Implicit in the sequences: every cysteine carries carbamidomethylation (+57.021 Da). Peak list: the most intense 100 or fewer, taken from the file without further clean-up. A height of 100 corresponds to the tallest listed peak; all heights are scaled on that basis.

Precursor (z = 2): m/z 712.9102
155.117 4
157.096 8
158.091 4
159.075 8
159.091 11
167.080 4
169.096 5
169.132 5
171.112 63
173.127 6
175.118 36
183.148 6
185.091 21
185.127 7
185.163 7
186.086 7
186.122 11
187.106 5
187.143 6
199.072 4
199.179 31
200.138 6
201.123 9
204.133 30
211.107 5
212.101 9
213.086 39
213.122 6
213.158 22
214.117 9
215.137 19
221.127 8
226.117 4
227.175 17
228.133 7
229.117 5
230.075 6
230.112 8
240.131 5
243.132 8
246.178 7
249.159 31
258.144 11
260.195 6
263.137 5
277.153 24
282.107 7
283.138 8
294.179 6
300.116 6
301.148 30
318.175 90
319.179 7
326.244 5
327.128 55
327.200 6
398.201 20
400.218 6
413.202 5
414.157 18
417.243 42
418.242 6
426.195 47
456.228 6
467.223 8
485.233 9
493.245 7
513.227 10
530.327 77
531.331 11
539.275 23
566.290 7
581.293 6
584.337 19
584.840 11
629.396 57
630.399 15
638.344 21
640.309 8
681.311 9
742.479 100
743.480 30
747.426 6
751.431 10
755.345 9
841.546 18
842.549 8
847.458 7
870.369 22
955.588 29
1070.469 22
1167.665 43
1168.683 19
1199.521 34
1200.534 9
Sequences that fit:
#1 GLSPDNVLVLVNGK: 0.99
Elemental formula: C63H109N17O20; Monoisotopic mass: 1423.8035 Da; Intensity explained: 65%; Cleavages seen: 10 of 13; Neutral mass: 1423.806 Da
What each peak is: int(SP-CO) 157.10; int(SP-H2O) 167.08; b2 171.11; int(LS-CO) 173.13; int(SP) 185.09; int(VL-CO) 185.16; y2-H2O 186.12; y2-NH3 187.11; int(LS) 201.12; y2 204.13; int(PD) 213.09; int(VL) 213.16; int(NV) 214.12; int(DN) 230.08; b3-H2O 240.13; b3 258.14; int(SPD-H2O) 282.11; int(SPD) 300.12; y3-NH3 301.15; y3 318.18; y3 M+1 319.18; int(LVL) 326.24; int(PDN) 327.13; int(NVL) 327.20; y4-NH3 400.22; int(LSPD) 413.20; int(SPDN) 414.16; y4 417.24; int(PDNV) 426.20; y5 530.33; y5 M+1 531.33; int(PDNVL) 539.28; y11²⁺ 584.34; y11²⁺ M+1 584.84; y6 629.40; y6 M+1 630.40; int(PDNVLV) 638.34; y7 742.48; y7 M+1 743.48; y8 841.55; y8 M+1 842.55; y9 955.59; y11 1167.67

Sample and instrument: Peptides were generated by digestion with trypsin. Acquisition was done on Q Exactive.